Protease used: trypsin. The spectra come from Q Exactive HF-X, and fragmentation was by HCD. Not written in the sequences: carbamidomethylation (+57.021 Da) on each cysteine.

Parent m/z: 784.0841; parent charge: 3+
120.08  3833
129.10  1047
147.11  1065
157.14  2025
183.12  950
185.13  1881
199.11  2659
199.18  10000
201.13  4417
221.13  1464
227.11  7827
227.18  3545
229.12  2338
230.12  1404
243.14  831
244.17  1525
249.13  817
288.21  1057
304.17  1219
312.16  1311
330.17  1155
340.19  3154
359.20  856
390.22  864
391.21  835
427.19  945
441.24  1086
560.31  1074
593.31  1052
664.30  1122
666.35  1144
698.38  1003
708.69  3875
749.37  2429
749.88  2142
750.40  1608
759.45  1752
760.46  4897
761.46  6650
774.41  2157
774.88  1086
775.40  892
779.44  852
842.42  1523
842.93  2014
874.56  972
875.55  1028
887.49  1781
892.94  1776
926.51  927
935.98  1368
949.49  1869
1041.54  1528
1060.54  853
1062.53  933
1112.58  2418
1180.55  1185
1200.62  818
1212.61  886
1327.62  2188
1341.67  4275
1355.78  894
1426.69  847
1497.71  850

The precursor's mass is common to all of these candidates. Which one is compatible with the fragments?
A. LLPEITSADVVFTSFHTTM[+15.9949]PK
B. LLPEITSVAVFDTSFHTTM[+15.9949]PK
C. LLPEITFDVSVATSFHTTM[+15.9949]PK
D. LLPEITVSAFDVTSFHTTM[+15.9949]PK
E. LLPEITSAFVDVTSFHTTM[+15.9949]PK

(B)
Matches among the b and y ions: 8 for A, 14 for B, 8 for C, 11 for D and 8 for E.

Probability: 0.99
Ions assigned: 120.08 imm(F) | 129.10 y1-H2O | 147.11 y1 | 199.18 a2 | 227.18 b2 | 244.17 y2 | 340.19 LPE internal | 359.20 TSVA internal | 391.21 y3 | 441.24 PEIT internal | 593.31 y5 | 664.30 y11²⁺ | 708.69 y19³⁺ | 749.37 y13²⁺ | 842.42 y15²⁺ | 842.93 y15²⁺ iso1 | 892.94 y16²⁺ | 949.49 y17²⁺ | 1062.53 y19²⁺ | 1180.55 y10 | 1327.62 y11 | 1426.69 y12 | 1497.71 y13